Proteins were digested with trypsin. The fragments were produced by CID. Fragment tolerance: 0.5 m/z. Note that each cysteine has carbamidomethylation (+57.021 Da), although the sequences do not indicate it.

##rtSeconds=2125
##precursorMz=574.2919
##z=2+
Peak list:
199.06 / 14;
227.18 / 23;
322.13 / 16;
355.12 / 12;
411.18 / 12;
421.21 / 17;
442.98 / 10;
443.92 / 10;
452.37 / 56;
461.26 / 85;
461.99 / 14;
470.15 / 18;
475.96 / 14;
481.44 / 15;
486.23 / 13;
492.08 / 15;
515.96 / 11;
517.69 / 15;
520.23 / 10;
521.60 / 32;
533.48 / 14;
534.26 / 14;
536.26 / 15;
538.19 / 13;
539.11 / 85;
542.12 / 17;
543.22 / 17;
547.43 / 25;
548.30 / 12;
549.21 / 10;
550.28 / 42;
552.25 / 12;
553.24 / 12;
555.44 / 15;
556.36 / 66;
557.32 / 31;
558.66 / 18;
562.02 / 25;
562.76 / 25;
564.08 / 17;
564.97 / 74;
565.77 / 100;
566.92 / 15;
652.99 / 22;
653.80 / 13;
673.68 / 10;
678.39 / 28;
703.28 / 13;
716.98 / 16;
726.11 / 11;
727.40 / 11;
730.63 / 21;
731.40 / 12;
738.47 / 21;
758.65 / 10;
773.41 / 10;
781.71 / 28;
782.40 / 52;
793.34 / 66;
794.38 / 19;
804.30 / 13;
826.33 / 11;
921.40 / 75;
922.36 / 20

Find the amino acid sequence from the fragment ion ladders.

The precursor is at m/z 574.2919, its charge is 2+, and its neutral mass is 1146.569 Da.

The y series goes from the C-terminus, and its starting value is water plus a proton (19.018):
y2 322.13: +303.11 = possibly F + R, or M(+15.99) + R
y3 421.21: +99.08 = V
y4 550.28: +129.07 = E
y5 678.39: +128.11 = K/Q
y6 793.34: +114.95 = D
y7 921.40: +128.06 = K/Q
From the last y ion up to MH+: 226.18 = possibly E + P, or L/I + L/I

For the b series, read from the N-terminus and start from a proton (1.007):
b2 227.18: +226.17 = possibly E + P, or L/I + L/I
b3 355.12: +127.94 = K/Q
b? 727.40: +372.28 = a mass that would fit W + W
b? 826.33: +98.93 = V
Gap between the last b ion and the whole peptide (MH+, less water): 303.24 = possibly F + R, or M(+15.99) + R

Combined: [226.17 Da](K/Q)D(K/Q)EV[303.11 Da]. These steps give only the mass of each gap.

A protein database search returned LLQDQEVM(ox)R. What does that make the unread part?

LL accounts for the 226.17 gap (calc. 226.168).
M(ox)R accounts for the 303.11 gap (calc. 303.137).
Total: 1146.570 Da calculated, 1146.569 Da from the precursor.

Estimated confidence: firm, 99%
Fragment annotation: 565.77 = parent-H2O^2, 461.26 = y7^2, 921.40 = y7, 793.34 = y6, 550.28 = y4, 678.39 = y5, 227.18 = b2, 922.36 = y7 iso1, 794.38 = y6 iso1, 421.21 = y3, 322.13 = y2, 355.12 = b3, 727.40 = b6, 826.33 = b7